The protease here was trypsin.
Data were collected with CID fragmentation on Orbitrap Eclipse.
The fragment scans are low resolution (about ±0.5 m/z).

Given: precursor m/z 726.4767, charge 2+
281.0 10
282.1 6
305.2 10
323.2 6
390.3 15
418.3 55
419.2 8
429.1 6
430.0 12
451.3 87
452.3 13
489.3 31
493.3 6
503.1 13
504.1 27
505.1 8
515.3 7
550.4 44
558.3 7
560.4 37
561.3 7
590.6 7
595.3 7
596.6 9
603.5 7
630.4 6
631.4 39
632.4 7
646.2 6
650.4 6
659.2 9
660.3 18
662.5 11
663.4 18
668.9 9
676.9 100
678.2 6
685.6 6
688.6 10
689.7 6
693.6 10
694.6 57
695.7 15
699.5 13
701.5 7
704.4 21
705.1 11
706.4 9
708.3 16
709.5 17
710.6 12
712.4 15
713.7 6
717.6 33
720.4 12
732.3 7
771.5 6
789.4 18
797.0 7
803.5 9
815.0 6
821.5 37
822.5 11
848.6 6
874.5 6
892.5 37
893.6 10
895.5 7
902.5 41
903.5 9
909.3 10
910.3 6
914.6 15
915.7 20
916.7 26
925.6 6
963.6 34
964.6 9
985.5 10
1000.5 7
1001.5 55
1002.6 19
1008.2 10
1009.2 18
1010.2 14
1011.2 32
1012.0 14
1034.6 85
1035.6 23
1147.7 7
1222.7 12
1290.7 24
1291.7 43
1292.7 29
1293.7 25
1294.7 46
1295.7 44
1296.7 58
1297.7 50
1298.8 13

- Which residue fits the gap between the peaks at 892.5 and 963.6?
  The match is alanine (A): gap 71.1, residue mass 71.0.

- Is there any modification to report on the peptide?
  Yes, namely a TMTpro tag on the N-terminus and a TMTpro tag on K9.

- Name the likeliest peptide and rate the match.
  (+304.21)-LAAALSGIK(+304.21), 98%

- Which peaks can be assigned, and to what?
  a1 at 390.3 | b1 at 418.3 | b1+i at 419.2 | y1 at 451.3 | y1+i at 452.3 | b2 at 489.3 | b3 at 560.4 | b3+i at 561.3 | b4 at 631.4 | b4+i at 632.4 | y4 at 708.3 | precursor-H2O(2+) at 717.6 | y5-H2O or a6 at 803.5 | y5 at 821.5 | y5+i at 822.5 | y6-H2O at 874.5 | y6 at 892.5 | y6+i at 893.6 | y7 at 963.6 | y7+i at 964.6 | b8 at 1001.5 | b8+i at 1002.6 | y8 at 1034.6 | y8+i at 1035.6